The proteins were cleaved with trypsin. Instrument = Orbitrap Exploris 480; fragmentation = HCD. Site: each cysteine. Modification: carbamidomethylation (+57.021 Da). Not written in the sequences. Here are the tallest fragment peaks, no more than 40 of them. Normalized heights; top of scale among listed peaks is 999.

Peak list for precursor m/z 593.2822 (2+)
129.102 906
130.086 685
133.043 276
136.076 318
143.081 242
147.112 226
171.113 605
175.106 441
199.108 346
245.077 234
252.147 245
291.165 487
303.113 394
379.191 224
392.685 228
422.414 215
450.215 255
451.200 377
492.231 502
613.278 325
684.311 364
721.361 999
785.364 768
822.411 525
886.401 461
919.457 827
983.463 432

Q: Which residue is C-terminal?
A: Arginine (R).

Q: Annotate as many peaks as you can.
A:
450.215	y4
613.278	y5
684.311	y6
785.364	y7
886.401	y8
983.463	y9
492.231	y9++
721.361	y7-CH4SO
822.411	y8-CH4SO
175.106	a2
136.076	immonium Y

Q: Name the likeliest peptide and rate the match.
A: TTPTTAYGAM[Oxidation]R
Conf.: 99%
Close rivals: none found

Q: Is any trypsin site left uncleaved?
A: Missed sites: 0.